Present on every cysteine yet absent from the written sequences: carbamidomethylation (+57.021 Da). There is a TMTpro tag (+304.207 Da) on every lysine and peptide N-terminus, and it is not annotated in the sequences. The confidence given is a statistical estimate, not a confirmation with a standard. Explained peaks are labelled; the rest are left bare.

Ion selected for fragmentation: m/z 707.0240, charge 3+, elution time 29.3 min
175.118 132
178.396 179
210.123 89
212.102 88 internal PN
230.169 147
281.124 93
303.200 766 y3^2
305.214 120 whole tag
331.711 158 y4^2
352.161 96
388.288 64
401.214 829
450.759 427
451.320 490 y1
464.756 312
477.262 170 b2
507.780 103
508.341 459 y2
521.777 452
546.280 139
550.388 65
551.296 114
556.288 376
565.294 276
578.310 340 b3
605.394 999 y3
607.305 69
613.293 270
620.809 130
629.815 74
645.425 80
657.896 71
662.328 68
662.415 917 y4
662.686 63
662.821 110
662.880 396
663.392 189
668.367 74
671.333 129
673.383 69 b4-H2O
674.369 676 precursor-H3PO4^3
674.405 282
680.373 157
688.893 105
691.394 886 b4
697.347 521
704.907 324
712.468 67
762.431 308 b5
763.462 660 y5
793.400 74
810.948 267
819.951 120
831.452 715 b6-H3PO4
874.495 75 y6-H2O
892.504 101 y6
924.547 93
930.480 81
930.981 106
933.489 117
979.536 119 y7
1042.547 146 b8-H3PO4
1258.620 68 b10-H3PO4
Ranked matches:
  GDTLAS(+79.97)PNSETGPGK (confident, 99%)
Formula: C74[13C]14H146N19[15N]4O34P; Theoretical neutral mass: 2118.0491 Da; Matched intensity: 51%; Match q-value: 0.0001; Protein: Rho GTPase-activating protein 25 (ARHGAP25, P42331); Protein positions: 528-542; Taxon: Homo sapiens; Neutral mass: 2118.050 Da; Order not shown by the fragments: G1-D2, S6-N8

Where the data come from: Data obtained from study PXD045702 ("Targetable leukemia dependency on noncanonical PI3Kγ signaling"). Biological source: Homo sapiens. The sample: extract: phosphopeptide enrichment (Fe-NTA). The digest was prepared with trypsin. Instrument used: Orbitrap Fusion Lumos. Fragmentation used: HCD.